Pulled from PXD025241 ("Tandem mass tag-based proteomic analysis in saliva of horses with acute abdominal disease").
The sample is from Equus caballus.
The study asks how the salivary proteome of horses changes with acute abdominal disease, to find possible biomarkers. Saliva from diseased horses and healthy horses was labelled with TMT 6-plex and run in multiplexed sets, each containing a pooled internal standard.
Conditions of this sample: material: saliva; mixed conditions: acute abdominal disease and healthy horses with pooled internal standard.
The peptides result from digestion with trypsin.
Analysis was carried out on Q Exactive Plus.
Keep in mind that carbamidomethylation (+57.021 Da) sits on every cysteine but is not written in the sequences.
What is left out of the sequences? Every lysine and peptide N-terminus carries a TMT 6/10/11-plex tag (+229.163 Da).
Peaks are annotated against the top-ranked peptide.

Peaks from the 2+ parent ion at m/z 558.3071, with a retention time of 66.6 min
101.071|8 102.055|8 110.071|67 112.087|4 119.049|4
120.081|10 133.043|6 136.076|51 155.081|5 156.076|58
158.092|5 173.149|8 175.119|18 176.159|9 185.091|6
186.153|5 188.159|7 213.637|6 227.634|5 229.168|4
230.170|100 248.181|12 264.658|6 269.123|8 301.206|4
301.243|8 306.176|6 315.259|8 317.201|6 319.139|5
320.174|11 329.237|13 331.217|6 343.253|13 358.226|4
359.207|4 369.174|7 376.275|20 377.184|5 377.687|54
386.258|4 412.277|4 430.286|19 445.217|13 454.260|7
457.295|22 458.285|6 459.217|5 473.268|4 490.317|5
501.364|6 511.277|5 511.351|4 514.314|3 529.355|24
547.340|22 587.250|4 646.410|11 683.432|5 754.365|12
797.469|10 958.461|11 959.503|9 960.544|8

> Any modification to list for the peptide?
No, nothing to report.

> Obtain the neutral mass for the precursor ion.
1114.600 Da [(m/z − 1.00728) × 2].

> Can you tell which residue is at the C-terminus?
Histidine, H.

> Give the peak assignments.
y1 +H at 156.076, y2 +Y at 319.139, y5 +PGN at 587.250, b1 +V at 329.237, b2 +T at 430.286, b3 +V at 529.355, b5 +PG at 683.432, b6 +N at 797.469, b7 +Y at 960.544, b2-H2O at 412.277, b3-H2O at 511.351, a1 at 301.243, a3 at 501.364, int. PGN at 269.123, immonium H at 110.071, immonium Y at 136.076, whole tag at 230.170

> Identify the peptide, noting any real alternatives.
VTVPGNYH
P(correct): 0.98
Other candidates: none

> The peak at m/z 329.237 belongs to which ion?
m/z 329.237 is b1: the first residue (V), charge 1+.

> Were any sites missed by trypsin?
It has none.